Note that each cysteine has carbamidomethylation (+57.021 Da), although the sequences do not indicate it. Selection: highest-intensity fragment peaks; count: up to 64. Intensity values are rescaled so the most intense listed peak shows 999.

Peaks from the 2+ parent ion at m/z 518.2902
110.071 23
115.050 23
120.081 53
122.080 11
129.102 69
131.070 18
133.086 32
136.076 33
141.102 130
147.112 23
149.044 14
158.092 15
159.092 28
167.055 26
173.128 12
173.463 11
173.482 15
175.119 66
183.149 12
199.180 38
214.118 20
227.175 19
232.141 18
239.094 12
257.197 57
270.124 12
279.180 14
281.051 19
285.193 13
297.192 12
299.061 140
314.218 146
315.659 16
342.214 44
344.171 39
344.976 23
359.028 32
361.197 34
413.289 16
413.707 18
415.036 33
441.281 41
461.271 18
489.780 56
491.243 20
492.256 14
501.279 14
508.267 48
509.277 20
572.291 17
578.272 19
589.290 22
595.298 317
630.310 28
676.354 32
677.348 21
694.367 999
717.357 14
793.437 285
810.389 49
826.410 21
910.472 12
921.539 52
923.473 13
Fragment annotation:
* 175.119 = y1 +R
* 361.197 = y2 +W
* 508.267 = y3 +F
* 595.298 = y4 +S
* 694.367 = y5 +V
* 793.437 = y6 +V
* 342.214 = b2 +K(+114.04)V
* 441.281 = b3 +V
* 158.092 = y1-NH3
* 344.171 = y2-NH3
* 491.243 = y3-NH3
* 578.272 = y4-NH3
* 676.354 = y5-H2O
* 314.218 = a2
* 413.289 = a3
* 120.081 = immonium F
* 159.092 = immonium W
Interpretation: K(+114.04)VVSFWR
Match probability: 99%
Other possibilities: none
Mods: a diglycine remnant of ubiquitin on K1
Theoretical neutral mass: 1034.5661 Da
Error: -0.3 ppm
Share of listed intensity explained: 63%
Bond coverage: 6 of 6
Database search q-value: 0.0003
Species: Mus musculus
Residues whose order the peaks leave open: none

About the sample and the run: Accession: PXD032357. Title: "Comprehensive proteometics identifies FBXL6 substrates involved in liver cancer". Species of origin: Mus musculus. The peptides come from proteins digested with trypsin. The peptide ions were fragmented by HCD; the mass spectrometer was Orbitrap Fusion.